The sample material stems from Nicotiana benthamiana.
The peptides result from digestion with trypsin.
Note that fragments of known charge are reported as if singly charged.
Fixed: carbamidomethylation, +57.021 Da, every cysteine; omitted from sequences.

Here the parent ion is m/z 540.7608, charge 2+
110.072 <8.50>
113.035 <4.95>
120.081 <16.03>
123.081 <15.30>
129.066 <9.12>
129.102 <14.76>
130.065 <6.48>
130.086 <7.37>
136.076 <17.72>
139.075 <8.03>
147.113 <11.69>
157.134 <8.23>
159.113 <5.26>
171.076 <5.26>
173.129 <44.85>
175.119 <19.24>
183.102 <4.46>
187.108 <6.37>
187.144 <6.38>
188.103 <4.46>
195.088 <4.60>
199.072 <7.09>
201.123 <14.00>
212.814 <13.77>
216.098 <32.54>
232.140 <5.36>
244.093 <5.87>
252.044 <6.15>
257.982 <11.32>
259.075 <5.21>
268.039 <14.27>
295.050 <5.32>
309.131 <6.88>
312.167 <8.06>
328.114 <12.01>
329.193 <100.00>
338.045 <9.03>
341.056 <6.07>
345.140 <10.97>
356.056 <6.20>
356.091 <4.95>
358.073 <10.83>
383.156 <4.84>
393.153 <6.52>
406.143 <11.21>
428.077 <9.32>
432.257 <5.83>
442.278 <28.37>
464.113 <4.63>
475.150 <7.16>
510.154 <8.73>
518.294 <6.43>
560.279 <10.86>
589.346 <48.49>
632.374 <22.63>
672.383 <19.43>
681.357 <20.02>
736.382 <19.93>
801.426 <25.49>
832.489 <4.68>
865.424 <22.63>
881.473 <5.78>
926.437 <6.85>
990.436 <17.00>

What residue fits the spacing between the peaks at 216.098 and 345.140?
The residue mass of glutamate (E) is 129.043, which matches the gap of 129.042.

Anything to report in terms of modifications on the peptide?
Yes; oxidation on M4.

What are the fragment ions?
[(120.081, "imm. F"), (175.119, "y1"), (188.103, "a2"), (199.072, "b2-NH3"), (216.098, "b2"), (232.140, "y2"), (244.093, "int NE"), (312.167, "y3-NH3"), (328.114, "b3-NH3"), (329.193, "y3"), (345.140, "b3"), (442.278, "y4"), (475.150, "b4-NH3"), (589.346, "y5"), (672.383, "y6-CH4SO"), (736.382, "y6"), (801.426, "y7-CH4SO"), (865.424, "y7")]

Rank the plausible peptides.
TNEM[Oxidation]FLPGR [99%]

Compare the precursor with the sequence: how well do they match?
The error is +0.1 ppm, given a calculated m/z of 540.7608.

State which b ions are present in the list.
b2 and b3.